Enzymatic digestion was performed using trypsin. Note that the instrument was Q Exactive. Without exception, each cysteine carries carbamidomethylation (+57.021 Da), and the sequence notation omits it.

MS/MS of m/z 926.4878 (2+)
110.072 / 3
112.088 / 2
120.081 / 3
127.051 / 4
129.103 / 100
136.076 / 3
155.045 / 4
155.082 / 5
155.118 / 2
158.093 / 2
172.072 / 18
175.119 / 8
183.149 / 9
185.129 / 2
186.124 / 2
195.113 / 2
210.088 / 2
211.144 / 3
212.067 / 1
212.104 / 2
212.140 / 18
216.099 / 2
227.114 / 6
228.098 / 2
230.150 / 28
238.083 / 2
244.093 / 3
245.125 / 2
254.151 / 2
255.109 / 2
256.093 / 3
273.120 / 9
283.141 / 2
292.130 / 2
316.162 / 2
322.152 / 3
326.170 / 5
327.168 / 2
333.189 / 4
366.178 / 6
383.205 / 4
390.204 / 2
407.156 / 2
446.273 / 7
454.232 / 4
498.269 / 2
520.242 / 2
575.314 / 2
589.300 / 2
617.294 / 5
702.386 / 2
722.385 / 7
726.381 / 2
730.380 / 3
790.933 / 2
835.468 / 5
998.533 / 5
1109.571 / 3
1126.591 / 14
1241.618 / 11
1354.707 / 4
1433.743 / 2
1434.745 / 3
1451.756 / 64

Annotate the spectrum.
y1 175.119
y3 333.189
y4 446.273
y5 575.314
y6 722.385
y7 835.468
y8 998.533
y9 1126.591
y10 1241.618
y11 1354.707
y12 1451.756
b2 172.072
b3 273.120
b5 498.269
b7 726.381
y1-NH3 158.093
y3-NH3 316.162
y9-NH3 1109.571
y12-H2O 1433.743
b2-NH3 155.045
b3-H2O 255.109
b3-NH3 256.093
b4-H2O 383.205
a3 245.125
PI-CO internal 183.149
PI internal 211.144
TK-H2O internal 212.140
NT internal 216.099
TK internal 230.150
DQ internal 244.093
QY internal 292.130
PID internal 326.170
IFE internal 390.204
DQY internal 407.156
PIDQ internal 454.232
IDQY internal 520.242
PIDQY internal 617.294
PIDQYI internal 730.380
imm(R-NH3) 112.088
imm(F) 120.081
imm(Y) 136.076

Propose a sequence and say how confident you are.
GNTKPIDQYIFELSAR (confidence 0.99)

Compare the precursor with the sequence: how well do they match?
The m/z should be 926.4836 in theory, so the error is +4.5 ppm.

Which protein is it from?
Vitamin D-binding protein (GC, F6T0P6), residues 352 to 367.

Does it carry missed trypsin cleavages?
It has none.

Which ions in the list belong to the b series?
b2, b3, b5 and b7.